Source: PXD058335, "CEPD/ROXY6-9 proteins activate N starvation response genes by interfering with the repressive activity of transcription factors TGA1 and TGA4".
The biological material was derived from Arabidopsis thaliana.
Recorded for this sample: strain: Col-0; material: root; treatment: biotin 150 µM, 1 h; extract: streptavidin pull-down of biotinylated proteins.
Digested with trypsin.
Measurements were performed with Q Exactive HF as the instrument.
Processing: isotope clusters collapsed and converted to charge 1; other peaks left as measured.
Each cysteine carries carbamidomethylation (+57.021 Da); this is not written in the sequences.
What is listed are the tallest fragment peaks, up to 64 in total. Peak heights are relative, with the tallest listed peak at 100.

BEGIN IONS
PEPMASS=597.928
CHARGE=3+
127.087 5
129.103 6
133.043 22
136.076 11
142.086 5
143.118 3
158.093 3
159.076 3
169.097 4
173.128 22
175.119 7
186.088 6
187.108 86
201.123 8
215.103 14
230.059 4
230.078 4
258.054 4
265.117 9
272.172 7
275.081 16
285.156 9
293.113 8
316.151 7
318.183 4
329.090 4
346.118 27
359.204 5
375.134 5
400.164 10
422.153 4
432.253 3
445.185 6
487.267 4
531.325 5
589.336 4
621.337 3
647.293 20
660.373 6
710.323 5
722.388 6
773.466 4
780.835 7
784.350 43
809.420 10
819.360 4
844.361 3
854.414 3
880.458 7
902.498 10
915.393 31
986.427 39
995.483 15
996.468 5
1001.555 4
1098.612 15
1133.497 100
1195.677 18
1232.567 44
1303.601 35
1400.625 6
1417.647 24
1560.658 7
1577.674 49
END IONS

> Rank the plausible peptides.
DVCNAVFAMHCQSPR [99%]

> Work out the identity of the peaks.
133.043 imm C(cam)
158.093 y1-NH3
175.119 y1
186.088 NA internal
187.108 a2
215.103 b2
272.172 y2
275.081 CN internal
285.156 NAV internal
318.183 AVF internal
346.118 CNA internal
359.204 y3
375.134 b3
445.185 VCNA internal
487.267 y4
647.293 y5
780.835 y13-NH3(2+)
784.350 y6
915.393 y7
986.427 y8
1133.497 y9
1232.567 y10
1303.601 y11
1400.625 y12-NH3
1417.647 y12
1560.658 y13-NH3
1577.674 y13

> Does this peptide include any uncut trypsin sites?
No site was missed.